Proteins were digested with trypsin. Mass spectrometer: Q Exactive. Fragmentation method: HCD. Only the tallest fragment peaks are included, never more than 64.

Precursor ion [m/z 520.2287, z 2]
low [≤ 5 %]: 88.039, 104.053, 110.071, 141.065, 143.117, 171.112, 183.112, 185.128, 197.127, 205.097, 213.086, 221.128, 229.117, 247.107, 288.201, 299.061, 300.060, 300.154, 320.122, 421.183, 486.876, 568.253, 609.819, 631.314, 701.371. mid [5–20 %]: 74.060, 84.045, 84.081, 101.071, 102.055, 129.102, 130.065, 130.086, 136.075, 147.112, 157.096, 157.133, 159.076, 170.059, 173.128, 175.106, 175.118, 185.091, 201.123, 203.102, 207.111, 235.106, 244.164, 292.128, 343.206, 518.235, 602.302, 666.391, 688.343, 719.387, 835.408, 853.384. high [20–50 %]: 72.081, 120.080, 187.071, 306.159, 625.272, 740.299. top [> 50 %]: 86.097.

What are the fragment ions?
175.12 = y1, 421.18 = y3, 568.25 = y4, 625.27 = y5, 740.30 = y6, 853.38 = y7, 187.07 = b2, 300.15 = b3, 88.04 = a1, 159.08 = a2, 157.13 = int(AL-CO), 185.13 = int(AL), 201.12 = int(LD-CO), 205.10 = int(GF), 229.12 = int(LD), 320.12 = int(DGF), 86.10 = L/I immonium, 104.05 = M immonium, 120.08 = F immonium

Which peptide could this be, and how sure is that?
DALDGFMDR (prob. 99%)

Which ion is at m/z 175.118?
m/z 175.118 is labelled y1, which refers to the last residue (R), charge 1+.